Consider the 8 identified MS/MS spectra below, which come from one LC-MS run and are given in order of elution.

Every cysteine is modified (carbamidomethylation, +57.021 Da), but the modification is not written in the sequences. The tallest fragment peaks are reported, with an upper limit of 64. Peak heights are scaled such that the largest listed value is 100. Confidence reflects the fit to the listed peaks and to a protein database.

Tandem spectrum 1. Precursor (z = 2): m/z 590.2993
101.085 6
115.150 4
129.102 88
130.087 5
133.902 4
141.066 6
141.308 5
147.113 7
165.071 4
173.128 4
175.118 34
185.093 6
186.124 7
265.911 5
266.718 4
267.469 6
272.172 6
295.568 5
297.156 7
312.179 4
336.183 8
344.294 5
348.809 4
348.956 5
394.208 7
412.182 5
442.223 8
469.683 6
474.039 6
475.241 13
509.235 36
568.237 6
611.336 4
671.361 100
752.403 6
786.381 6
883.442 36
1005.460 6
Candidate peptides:
1. [-17.0265]-QGKPDPVYHR [almost certain]
Labelled peaks:
101.085 6 = n/a
115.150 4 = n/a
129.102 88 = n/a
130.087 5 = n/a
133.902 4 = n/a
141.066 6 = a2
141.308 5 = n/a
147.113 7 = n/a
165.071 4 = n/a
173.128 4 = n/a
175.118 34 = y1
185.093 6 = n/a
186.124 7 = int GK
265.911 5 = n/a
266.718 4 = n/a
267.469 6 = n/a
272.172 6 = n/a
295.568 5 = n/a
297.156 7 = b3
312.179 4 = y2
336.183 8 = y5++
344.294 5 = n/a
348.809 4 = n/a
348.956 5 = n/a
394.208 7 = b4
412.182 5 = n/a
442.223 8 = y7++
469.683 6 = n/a
474.039 6 = n/a
475.241 13 = y3
509.235 36 = b5
568.237 6 = n/a
611.336 4 = n/a
671.361 100 = y5
752.403 6 = n/a
786.381 6 = y6
883.442 36 = y7
1005.460 6 = n/a

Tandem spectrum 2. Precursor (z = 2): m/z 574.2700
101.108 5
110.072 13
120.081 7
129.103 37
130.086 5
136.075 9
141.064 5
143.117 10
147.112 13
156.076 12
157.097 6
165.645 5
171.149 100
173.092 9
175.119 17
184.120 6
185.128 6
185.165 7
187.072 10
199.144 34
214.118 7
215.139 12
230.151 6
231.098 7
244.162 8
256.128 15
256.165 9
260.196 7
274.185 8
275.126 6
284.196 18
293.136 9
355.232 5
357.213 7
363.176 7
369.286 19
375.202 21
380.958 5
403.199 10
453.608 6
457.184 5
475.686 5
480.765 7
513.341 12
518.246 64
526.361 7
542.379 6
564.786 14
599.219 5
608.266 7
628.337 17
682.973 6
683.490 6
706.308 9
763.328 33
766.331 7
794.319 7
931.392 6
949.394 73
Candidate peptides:
1. VVGEGGMPGAHH [almost certain]
Labelled peaks:
101.108 5 = n/a
110.072 13 = imm H
120.081 7 = n/a
129.103 37 = int VG-CO
130.086 5 = n/a
136.075 9 = n/a
141.064 5 = n/a
143.117 10 = n/a
147.112 13 = n/a
156.076 12 = y1
157.097 6 = int VG
165.645 5 = n/a
171.149 100 = a2
173.092 9 = n/a
175.119 17 = n/a
184.120 6 = n/a
185.128 6 = n/a
185.165 7 = n/a
187.072 10 = int GE
199.144 34 = b2
214.118 7 = n/a
215.139 12 = n/a
230.151 6 = n/a
231.098 7 = n/a
244.162 8 = n/a
256.128 15 = n/a
256.165 9 = b3
260.196 7 = n/a
274.185 8 = n/a
275.126 6 = y2-H2O
284.196 18 = n/a
293.136 9 = y2
355.232 5 = n/a
357.213 7 = n/a
363.176 7 = int PGAH
369.286 19 = n/a
375.202 21 = n/a
380.958 5 = n/a
403.199 10 = n/a
453.608 6 = n/a
457.184 5 = n/a
475.686 5 = n/a
480.765 7 = n/a
513.341 12 = n/a
518.246 64 = y5
526.361 7 = n/a
542.379 6 = n/a
564.786 14 = n/a
599.219 5 = n/a
608.266 7 = n/a
628.337 17 = n/a
682.973 6 = n/a
683.490 6 = n/a
706.308 9 = y7
763.328 33 = y8
766.331 7 = n/a
794.319 7 = n/a
931.392 6 = n/a
949.394 73 = y10

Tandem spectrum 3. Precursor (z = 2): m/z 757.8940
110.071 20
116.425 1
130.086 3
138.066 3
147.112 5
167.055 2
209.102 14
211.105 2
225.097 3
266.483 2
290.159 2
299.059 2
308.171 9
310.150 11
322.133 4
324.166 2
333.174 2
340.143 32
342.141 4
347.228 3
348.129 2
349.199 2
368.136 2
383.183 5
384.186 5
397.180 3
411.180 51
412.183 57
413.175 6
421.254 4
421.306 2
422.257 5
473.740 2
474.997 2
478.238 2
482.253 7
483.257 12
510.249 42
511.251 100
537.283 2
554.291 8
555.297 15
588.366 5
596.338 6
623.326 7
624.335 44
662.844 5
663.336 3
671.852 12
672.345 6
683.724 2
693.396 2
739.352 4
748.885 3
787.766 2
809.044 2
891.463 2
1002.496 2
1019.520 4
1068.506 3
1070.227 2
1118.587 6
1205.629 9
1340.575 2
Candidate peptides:
1. TAHSVQSTDLQTVK [almost certain]
Labelled peaks:
110.071 20 = imm H
116.425 1 = n/a
130.086 3 = y1-NH3
138.066 3 = n/a
147.112 5 = y1
167.055 2 = n/a
209.102 14 = n/a
211.105 2 = n/a
225.097 3 = n/a
266.483 2 = n/a
290.159 2 = n/a
299.059 2 = n/a
308.171 9 = n/a
310.150 11 = b3
322.133 4 = n/a
324.166 2 = n/a
333.174 2 = n/a
340.143 32 = n/a
342.141 4 = n/a
347.228 3 = y3
348.129 2 = n/a
349.199 2 = n/a
368.136 2 = n/a
383.183 5 = n/a
384.186 5 = n/a
397.180 3 = b4
411.180 51 = n/a
412.183 57 = n/a
413.175 6 = n/a
421.254 4 = n/a
421.306 2 = n/a
422.257 5 = n/a
473.740 2 = n/a
474.997 2 = n/a
478.238 2 = b5-H2O
482.253 7 = n/a
483.257 12 = n/a
510.249 42 = n/a
511.251 100 = n/a
537.283 2 = n/a
554.291 8 = n/a
555.297 15 = n/a
588.366 5 = y5
596.338 6 = n/a
623.326 7 = n/a
624.335 44 = n/a
662.844 5 = y12-H2O++
663.336 3 = y12-NH3++
671.852 12 = y12++
672.345 6 = n/a
683.724 2 = n/a
693.396 2 = n/a
739.352 4 = n/a
748.885 3 = parent-H2O++
787.766 2 = n/a
809.044 2 = n/a
891.463 2 = y8
1002.496 2 = y9-NH3
1019.520 4 = y9
1068.506 3 = n/a
1070.227 2 = n/a
1118.587 6 = y10
1205.629 9 = y11
1340.575 2 = n/a

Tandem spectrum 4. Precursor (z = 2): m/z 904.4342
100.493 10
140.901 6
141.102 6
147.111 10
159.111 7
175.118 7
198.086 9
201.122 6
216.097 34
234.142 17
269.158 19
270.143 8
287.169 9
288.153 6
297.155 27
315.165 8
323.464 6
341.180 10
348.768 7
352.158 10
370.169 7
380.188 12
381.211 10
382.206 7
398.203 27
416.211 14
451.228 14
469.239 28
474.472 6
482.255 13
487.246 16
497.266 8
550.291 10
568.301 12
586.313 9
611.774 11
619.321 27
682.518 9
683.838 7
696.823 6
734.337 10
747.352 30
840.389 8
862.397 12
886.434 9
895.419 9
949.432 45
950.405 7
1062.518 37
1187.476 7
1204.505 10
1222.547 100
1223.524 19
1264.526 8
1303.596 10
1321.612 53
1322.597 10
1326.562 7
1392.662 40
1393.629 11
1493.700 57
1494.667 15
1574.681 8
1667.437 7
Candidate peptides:
1. GASVTAVCLSQDHTFSK [almost certain]
Labelled peaks:
100.493 10 = n/a
140.901 6 = n/a
141.102 6 = n/a
147.111 10 = y1
159.111 7 = n/a
175.118 7 = n/a
198.086 9 = b3-H2O
201.122 6 = int VT
216.097 34 = b3
234.142 17 = y2
269.158 19 = n/a
270.143 8 = int SVT-H2O
287.169 9 = a4
288.153 6 = int SVT
297.155 27 = b4-H2O
315.165 8 = b4
323.464 6 = n/a
341.180 10 = n/a
348.768 7 = n/a
352.158 10 = n/a
370.169 7 = n/a
380.188 12 = n/a
381.211 10 = y3
382.206 7 = n/a
398.203 27 = b5-H2O
416.211 14 = b5
451.228 14 = n/a
469.239 28 = b6-H2O
474.472 6 = n/a
482.255 13 = y4
487.246 16 = b6
497.266 8 = n/a
550.291 10 = n/a
568.301 12 = b7-H2O
586.313 9 = b7
611.774 11 = y10++
619.321 27 = y5
682.518 9 = n/a
683.838 7 = n/a
696.823 6 = y12++
734.337 10 = y6
747.352 30 = y13++
840.389 8 = y15++
862.397 12 = y7
886.434 9 = n/a
895.419 9 = parent-H2O++
949.432 45 = y8
950.405 7 = n/a
1062.518 37 = y9
1187.476 7 = n/a
1204.505 10 = n/a
1222.547 100 = y10
1223.524 19 = n/a
1264.526 8 = n/a
1303.596 10 = y11-H2O
1321.612 53 = y11
1322.597 10 = n/a
1326.562 7 = n/a
1392.662 40 = y12
1393.629 11 = n/a
1493.700 57 = y13
1494.667 15 = n/a
1574.681 8 = n/a
1667.437 7 = n/a

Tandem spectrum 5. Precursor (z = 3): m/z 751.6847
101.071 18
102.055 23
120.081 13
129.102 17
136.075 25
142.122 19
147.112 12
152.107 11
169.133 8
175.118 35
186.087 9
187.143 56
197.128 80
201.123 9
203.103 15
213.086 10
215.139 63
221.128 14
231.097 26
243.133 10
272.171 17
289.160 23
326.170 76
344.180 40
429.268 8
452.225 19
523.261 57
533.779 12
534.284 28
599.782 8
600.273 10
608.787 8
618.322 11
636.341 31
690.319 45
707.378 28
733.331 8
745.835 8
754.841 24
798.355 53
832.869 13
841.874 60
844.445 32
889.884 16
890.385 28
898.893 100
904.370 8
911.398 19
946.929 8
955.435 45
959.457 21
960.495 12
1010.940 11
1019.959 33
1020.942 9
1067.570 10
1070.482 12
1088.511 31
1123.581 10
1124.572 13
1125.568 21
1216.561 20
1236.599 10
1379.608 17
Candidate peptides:
1. LTEINSSEYQEDHAIAYNR [almost certain]
Labelled peaks:
101.071 18 = imm Q
102.055 23 = imm E
120.081 13 = n/a
129.102 17 = n/a
136.075 25 = imm Y
142.122 19 = n/a
147.112 12 = n/a
152.107 11 = n/a
169.133 8 = n/a
175.118 35 = y1
186.087 9 = n/a
187.143 56 = a2
197.128 80 = b2-H2O
201.123 9 = n/a
203.103 15 = int TE-CO
213.086 10 = int TE-H2O
215.139 63 = b2
221.128 14 = n/a
231.097 26 = int TE
243.133 10 = int EI
272.171 17 = n/a
289.160 23 = y2
326.170 76 = b3-H2O
344.180 40 = b3
429.268 8 = n/a
452.225 19 = y3
523.261 57 = y4
533.779 12 = n/a
534.284 28 = n/a
599.782 8 = y10-H2O++
600.273 10 = y10-NH3++
608.787 8 = y10++
618.322 11 = n/a
636.341 31 = y5
690.319 45 = y11++
707.378 28 = y6
733.331 8 = n/a
745.835 8 = y12-H2O++
754.841 24 = y12++
798.355 53 = y13++
832.869 13 = y14-H2O++
841.874 60 = y14++
844.445 32 = y7
889.884 16 = y15-H2O++
890.385 28 = y15-NH3++
898.893 100 = y15++
904.370 8 = n/a
911.398 19 = n/a
946.929 8 = y16-NH3++
955.435 45 = y16++
959.457 21 = y8
960.495 12 = n/a
1010.940 11 = y17-H2O++
1019.959 33 = y17++
1020.942 9 = n/a
1067.570 10 = n/a
1070.482 12 = y18++
1088.511 31 = y9
1123.581 10 = n/a
1124.572 13 = n/a
1125.568 21 = n/a
1216.561 20 = y10
1236.599 10 = n/a
1379.608 17 = n/a

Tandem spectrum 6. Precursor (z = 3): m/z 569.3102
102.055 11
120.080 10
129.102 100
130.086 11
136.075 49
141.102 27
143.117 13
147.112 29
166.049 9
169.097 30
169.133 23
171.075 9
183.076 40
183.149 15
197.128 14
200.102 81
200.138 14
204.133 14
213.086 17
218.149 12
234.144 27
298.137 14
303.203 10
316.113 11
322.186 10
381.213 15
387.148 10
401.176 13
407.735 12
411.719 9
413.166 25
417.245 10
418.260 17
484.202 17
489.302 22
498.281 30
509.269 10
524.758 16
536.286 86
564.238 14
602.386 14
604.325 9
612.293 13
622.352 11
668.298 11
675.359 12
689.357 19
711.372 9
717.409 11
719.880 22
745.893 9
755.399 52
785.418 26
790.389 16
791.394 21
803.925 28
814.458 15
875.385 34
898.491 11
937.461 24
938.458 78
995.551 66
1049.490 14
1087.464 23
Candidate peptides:
1. VPAEDAKPLYLQYAK [almost certain]
Labelled peaks:
102.055 11 = imm E
120.080 10 = n/a
129.102 100 = y1-H2O
130.086 11 = y1-NH3
136.075 49 = imm Y
141.102 27 = n/a
143.117 13 = n/a
147.112 29 = y1
166.049 9 = n/a
169.097 30 = n/a
169.133 23 = a2
171.075 9 = n/a
183.076 40 = n/a
183.149 15 = n/a
197.128 14 = b2
200.102 81 = n/a
200.138 14 = y2-H2O
204.133 14 = n/a
213.086 17 = n/a
218.149 12 = y2
234.144 27 = n/a
298.137 14 = int PAE
303.203 10 = n/a
316.113 11 = int AED
322.186 10 = n/a
381.213 15 = y3
387.148 10 = int AEDA
401.176 13 = n/a
407.735 12 = n/a
411.719 9 = n/a
413.166 25 = int PAED
417.245 10 = n/a
418.260 17 = n/a
484.202 17 = int PAEDA
489.302 22 = n/a
498.281 30 = y8++
509.269 10 = y4
524.758 16 = n/a
536.286 86 = y14+++
564.238 14 = n/a
602.386 14 = n/a
604.325 9 = n/a
612.293 13 = int PAEDAK
622.352 11 = y5
668.298 11 = n/a
675.359 12 = n/a
689.357 19 = n/a
711.372 9 = b7
717.409 11 = n/a
719.880 22 = y12++
745.893 9 = n/a
755.399 52 = y13++
785.418 26 = y6
790.389 16 = n/a
791.394 21 = b8-NH3
803.925 28 = y14++
814.458 15 = n/a
875.385 34 = n/a
898.491 11 = y7
937.461 24 = n/a
938.458 78 = n/a
995.551 66 = y8
1049.490 14 = n/a
1087.464 23 = n/a

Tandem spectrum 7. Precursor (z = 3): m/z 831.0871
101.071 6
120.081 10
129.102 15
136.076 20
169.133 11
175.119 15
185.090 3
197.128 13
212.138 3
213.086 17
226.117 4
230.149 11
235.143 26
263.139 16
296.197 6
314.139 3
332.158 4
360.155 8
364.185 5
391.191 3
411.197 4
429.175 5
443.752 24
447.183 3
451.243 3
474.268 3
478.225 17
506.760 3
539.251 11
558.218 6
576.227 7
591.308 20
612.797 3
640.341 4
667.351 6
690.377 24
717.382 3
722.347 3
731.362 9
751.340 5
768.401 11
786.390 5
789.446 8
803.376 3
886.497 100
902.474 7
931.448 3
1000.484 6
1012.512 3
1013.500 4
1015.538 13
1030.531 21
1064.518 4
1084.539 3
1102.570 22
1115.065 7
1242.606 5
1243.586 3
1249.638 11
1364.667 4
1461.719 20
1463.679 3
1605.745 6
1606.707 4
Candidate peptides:
1. VYTKPQGQQPDFSEPVVLSTDR [almost certain]
Labelled peaks:
101.071 6 = imm Q
120.081 10 = imm F
129.102 15 = n/a
136.076 20 = imm Y
169.133 11 = int PV-CO
175.119 15 = y1
185.090 3 = int PD-CO
197.128 13 = int PV
212.138 3 = int TK-H2O
213.086 17 = int PD
226.117 4 = int PQ
230.149 11 = int TK
235.143 26 = a2
263.139 16 = b2
296.197 6 = int PVV
314.139 3 = n/a
332.158 4 = n/a
360.155 8 = int PDF
364.185 5 = b3
391.191 3 = y3
411.197 4 = int PQGQ
429.175 5 = n/a
443.752 24 = y8++
447.183 3 = int PDFS
451.243 3 = n/a
474.268 3 = b4-H2O
478.225 17 = y4
506.760 3 = b9-H2O++
539.251 11 = int PQGQQ
558.218 6 = n/a
576.227 7 = int PDFSE
591.308 20 = y5
612.797 3 = b11-H2O++
640.341 4 = n/a
667.351 6 = n/a
690.377 24 = y6
717.382 3 = n/a
722.347 3 = n/a
731.362 9 = y13++
751.340 5 = n/a
768.401 11 = n/a
786.390 5 = y14-H2O++
789.446 8 = y7
803.376 3 = b14++
886.497 100 = y8
902.474 7 = b8
931.448 3 = n/a
1000.484 6 = y18++
1012.512 3 = b9-H2O
1013.500 4 = b9-NH3
1015.538 13 = y9
1030.531 21 = b9
1064.518 4 = n/a
1084.539 3 = n/a
1102.570 22 = y10
1115.065 7 = y20++
1242.606 5 = b11
1243.586 3 = n/a
1249.638 11 = y11
1364.667 4 = y12
1461.719 20 = y13
1463.679 3 = n/a
1605.745 6 = b14
1606.707 4 = n/a

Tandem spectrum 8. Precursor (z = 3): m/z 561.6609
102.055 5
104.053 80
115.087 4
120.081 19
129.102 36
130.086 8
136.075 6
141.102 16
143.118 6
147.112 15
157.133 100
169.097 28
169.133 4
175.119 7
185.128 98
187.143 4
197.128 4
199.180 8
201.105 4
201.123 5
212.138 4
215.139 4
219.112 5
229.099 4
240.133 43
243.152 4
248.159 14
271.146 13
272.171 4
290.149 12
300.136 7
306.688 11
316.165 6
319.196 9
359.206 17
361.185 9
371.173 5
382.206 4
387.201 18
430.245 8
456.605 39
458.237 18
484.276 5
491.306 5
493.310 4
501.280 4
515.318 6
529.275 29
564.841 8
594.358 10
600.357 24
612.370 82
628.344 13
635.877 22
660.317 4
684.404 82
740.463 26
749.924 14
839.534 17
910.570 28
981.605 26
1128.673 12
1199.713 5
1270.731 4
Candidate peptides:
1. ALMPAAFAAVKPPVATK [almost certain]
Labelled peaks:
102.055 5 = n/a
104.053 80 = imm M
115.087 4 = n/a
120.081 19 = imm F
129.102 36 = y1-H2O
130.086 8 = y1-NH3
136.075 6 = n/a
141.102 16 = int PA-CO
143.118 6 = n/a
147.112 15 = y1
157.133 100 = a2
169.097 28 = int PA
169.133 4 = int PV-CO
175.119 7 = n/a
185.128 98 = b2
187.143 4 = n/a
197.128 4 = int PV
199.180 8 = n/a
201.105 4 = int MP-CO
201.123 5 = y4-NH3++
212.138 4 = n/a
215.139 4 = n/a
219.112 5 = int AF
229.099 4 = int MP
240.133 43 = int PAA
243.152 4 = n/a
248.159 14 = y2
271.146 13 = n/a
272.171 4 = n/a
290.149 12 = int AAF
300.136 7 = int MPA
306.688 11 = y6++
316.165 6 = b3
319.196 9 = y3
359.206 17 = n/a
361.185 9 = int AAFA
371.173 5 = int MPAA
382.206 4 = n/a
387.201 18 = int PAAF
430.245 8 = n/a
456.605 39 = y14+++
458.237 18 = int PAAFA
484.276 5 = n/a
491.306 5 = y10++
493.310 4 = n/a
501.280 4 = n/a
515.318 6 = y5
529.275 29 = int PAAFAA
564.841 8 = y11++
594.358 10 = y6-H2O
600.357 24 = y12++
612.370 82 = y6
628.344 13 = n/a
635.877 22 = y13++
660.317 4 = n/a
684.404 82 = y14++
740.463 26 = y7
749.924 14 = y15++
839.534 17 = y8
910.570 28 = y9
981.605 26 = y10
1128.673 12 = y11
1199.713 5 = y12
1270.731 4 = n/a

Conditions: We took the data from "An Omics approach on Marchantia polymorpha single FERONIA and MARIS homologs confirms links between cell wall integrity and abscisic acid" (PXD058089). The sample under study is from Marchantia polymorpha. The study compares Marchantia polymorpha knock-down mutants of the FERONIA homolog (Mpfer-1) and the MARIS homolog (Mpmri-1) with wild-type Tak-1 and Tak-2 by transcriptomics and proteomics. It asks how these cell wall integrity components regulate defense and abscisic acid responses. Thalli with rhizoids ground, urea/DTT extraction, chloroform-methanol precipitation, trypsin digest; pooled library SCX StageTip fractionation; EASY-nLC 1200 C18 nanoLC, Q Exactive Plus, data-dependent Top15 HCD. Sample conditions: run type: fraction series; material: thallus with rhizoids; pooled conditions: Tak-1, Tak-2, Mpfer-1, Mpmri-1; extract: strong cation exchange fractionation; fraction: SCX fraction 7. The digest was prepared with trypsin. Fragmentation by HCD; spectra measured on Q Exactive Plus.